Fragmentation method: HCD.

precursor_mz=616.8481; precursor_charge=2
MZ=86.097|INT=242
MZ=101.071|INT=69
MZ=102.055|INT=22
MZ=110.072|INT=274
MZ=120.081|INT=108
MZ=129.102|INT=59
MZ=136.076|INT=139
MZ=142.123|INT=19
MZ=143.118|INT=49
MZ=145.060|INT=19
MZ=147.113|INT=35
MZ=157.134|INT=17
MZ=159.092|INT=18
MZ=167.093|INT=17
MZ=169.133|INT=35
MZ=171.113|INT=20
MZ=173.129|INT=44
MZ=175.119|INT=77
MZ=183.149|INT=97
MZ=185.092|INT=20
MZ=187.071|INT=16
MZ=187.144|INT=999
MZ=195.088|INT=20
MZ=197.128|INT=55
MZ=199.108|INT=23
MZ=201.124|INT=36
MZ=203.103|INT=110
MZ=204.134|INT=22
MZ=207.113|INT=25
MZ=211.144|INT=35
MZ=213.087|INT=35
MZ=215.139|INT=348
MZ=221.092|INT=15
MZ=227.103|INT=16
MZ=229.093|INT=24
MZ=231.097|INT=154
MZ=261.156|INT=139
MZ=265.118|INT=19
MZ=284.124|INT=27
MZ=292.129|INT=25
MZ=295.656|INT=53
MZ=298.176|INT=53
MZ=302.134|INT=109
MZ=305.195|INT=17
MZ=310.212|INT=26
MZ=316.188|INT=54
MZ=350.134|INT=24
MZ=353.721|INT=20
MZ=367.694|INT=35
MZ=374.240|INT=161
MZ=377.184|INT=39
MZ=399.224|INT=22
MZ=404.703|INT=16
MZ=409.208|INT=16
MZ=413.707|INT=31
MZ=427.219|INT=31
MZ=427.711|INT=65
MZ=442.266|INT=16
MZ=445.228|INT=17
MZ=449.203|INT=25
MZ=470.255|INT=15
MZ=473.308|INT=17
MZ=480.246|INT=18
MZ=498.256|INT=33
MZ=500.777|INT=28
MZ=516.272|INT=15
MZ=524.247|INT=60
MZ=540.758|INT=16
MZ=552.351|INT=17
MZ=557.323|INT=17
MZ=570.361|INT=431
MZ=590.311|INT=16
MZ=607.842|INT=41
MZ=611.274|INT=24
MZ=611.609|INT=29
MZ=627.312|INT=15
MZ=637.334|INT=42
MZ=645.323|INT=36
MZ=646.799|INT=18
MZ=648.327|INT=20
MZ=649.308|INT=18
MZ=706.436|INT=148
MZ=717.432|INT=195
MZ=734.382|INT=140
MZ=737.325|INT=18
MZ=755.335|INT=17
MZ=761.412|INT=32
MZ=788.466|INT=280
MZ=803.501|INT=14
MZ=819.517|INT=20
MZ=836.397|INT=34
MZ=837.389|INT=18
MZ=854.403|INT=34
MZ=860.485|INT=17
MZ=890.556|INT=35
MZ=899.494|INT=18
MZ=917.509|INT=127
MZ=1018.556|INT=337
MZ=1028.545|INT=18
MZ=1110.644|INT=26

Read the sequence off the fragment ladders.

Converting the precursor at m/z 616.8481 (2+) to neutral mass gives 1231.682 Da.

The y-ion series, read from the C-terminus, with a start of 19.018 (water plus a proton):
y1 147.113: +128.095 = K
y2 204.134: +57.021 = G
y3 261.156: +57.022 = G
y4 374.240: +113.084 = L/I
y5 473.308: +99.068 = V
y6 570.361: +97.053 = P
y7 717.432: +147.071 = F
y8 788.466: +71.034 = A
y9 917.509: +129.043 = E
y10 1018.556: +101.047 = T
Subtracting the last y ion from MH+: 214.13 = a gap that fits L/I + T (order open)

The b series is read from the N-terminus and starts from a proton (1.007):
b2 215.139: +214.132 = a gap that fits L/I + T (order open)
b3 316.188: +101.049 = T
b4 445.228: +129.040 = E

These steps get as far as (214.132 Da)TEAFPVLGGK, leaving the gaps open. L = Leu or Ile.

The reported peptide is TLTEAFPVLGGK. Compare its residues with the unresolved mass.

214.132: TL, 214.132 by calculation
Total: 1231.681 Da calculated, 1231.682 Da from the precursor.

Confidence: 0.99
Peaks accounted for: 86.097 imm(L/I), 102.055 imm(E), 120.081 imm(F), 129.102 y1-H2O, 143.118 int LG-CO, 147.113 y1, 171.113 int LG, 187.144 a2, 197.128 b2-H2O, 203.103 int TE-CO, 204.134 y2, 213.087 int TE-H2O, 215.139 b2, 231.097 int TE, 261.156 y3, 284.124 int TEA-H2O, 298.176 b3-H2O, 302.134 int TEA, 310.212 int PVL, 316.188 b3, 374.240 y4, 427.219 b4-H2O, 445.228 b4, 449.203 int TEAF, 473.308 y5, 498.256 b5-H2O, 500.777 y10-H2O++, 557.323 y11-H2O++, 570.361 y6, 607.842 parent-H2O++, 645.323 b6-H2O, 717.432 y7, 788.466 y8, 899.494 y9-H2O, 917.509 y9, 1018.556 y10